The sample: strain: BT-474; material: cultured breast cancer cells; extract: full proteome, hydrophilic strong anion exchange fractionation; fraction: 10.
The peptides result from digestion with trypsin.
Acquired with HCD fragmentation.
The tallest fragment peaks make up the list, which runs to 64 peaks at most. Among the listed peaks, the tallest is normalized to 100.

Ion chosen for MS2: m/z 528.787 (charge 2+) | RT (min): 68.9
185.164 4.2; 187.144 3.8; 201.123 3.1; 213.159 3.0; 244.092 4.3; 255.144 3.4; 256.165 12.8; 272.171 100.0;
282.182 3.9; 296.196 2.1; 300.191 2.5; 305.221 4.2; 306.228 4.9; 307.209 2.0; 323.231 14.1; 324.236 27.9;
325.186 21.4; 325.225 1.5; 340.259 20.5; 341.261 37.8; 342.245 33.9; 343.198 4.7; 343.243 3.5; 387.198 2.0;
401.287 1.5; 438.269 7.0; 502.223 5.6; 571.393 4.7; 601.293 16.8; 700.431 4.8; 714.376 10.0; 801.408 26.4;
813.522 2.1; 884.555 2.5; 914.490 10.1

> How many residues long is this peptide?
9 residues in total.

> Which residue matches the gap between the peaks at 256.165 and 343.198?
The two peaks differ by 87.033; this matches serine (S), residue mass 87.032.

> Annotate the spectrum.
272.17 y2; 801.41 y7; 325.19 b3-H2O; 601.29 y5; 256.17 b2; 914.49 y8; 714.38 y6; 438.27 b4-H2O; 502.22 y4; 343.20 b3; 185.16 internal LV-CO; 282.18 internal SLV-H2O; 255.14 y2-NH3; 201.12 internal LS; 213.16 internal LV; 300.19 internal SLV; 387.20 y3

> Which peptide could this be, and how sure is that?
(+43.01)-VLSLVDDPR - confident, 99%

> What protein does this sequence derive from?
Large ribosomal subunit protein mL37 (MRPL37, Q9BZE1), residues 136 to 144.

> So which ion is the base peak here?
m/z 272.171: y2, the last 2 residues (PR), charge 1+.

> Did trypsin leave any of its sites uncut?
No.